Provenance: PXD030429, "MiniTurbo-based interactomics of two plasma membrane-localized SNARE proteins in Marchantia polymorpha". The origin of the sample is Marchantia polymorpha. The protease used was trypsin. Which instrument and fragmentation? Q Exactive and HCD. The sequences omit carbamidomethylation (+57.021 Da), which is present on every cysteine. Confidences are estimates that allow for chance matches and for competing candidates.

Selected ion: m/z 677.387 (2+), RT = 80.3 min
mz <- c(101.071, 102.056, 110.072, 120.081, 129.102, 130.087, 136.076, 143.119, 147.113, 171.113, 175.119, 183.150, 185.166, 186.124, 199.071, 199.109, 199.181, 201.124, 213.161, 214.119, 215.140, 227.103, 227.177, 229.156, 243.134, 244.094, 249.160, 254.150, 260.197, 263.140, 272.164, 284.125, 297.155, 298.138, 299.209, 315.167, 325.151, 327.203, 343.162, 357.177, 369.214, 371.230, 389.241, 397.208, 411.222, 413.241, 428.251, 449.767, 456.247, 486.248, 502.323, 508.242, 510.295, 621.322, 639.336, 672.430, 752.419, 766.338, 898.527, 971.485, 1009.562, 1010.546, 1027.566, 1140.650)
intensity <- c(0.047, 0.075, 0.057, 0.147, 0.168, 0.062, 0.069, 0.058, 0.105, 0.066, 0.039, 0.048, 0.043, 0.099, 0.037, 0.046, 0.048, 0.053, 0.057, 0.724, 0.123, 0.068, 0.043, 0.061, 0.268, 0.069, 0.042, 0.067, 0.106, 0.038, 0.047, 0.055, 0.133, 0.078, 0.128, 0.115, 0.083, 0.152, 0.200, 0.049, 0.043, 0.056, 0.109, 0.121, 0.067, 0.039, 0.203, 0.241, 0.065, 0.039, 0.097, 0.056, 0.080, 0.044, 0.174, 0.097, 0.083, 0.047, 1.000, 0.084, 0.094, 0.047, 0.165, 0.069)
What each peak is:
147.113 → y1 +K
260.197 → y2 +I
389.241 → y3 +E
502.323 → y4 +I
672.430 → y6 +GL
898.527 → y8 +PE
449.767 → y8^2
1027.566 → y9 +E
1140.650 → y10 +L
214.119 → b3 +GGV
327.203 → b4 +L
456.247 → b5 +E
129.102 → y1-H2O
130.087 → y1-NH3
371.230 → y3-H2O
1009.562 → y9-H2O
1010.546 → y9-NH3
186.124 → a3
299.209 → a4
428.251 → a5
143.119 → int. GL-CO
171.113 → int. GL
185.166 → int. VL-CO
199.109 → int. EP-CO
199.181 → int. LI-CO
213.161 → int. VL
215.140 → int. LE-CO
227.103 → int. EP
227.177 → int. LI
243.134 → int. LE
284.125 → int. PEG
397.208 → int. PEGL
413.241 → int. EGLI
510.295 → int. PEGLI
639.336 → int. PEGLIE
102.056 → immonium E
Candidates, best first: {"GGVLEPEGLIEIK": 0.99}
Modifications: none
Calculated mass: 1352.7551 Da
Share of listed intensity explained: 73%
Bonds covered: 8 of 12
Protein match: Uncharacterized protein (AXG93_399s1250, A0A176WL04)
Location: 2010-2022
Protein's organism: Marchantia polymorpha
Measured neutral mass: 1352.759 Da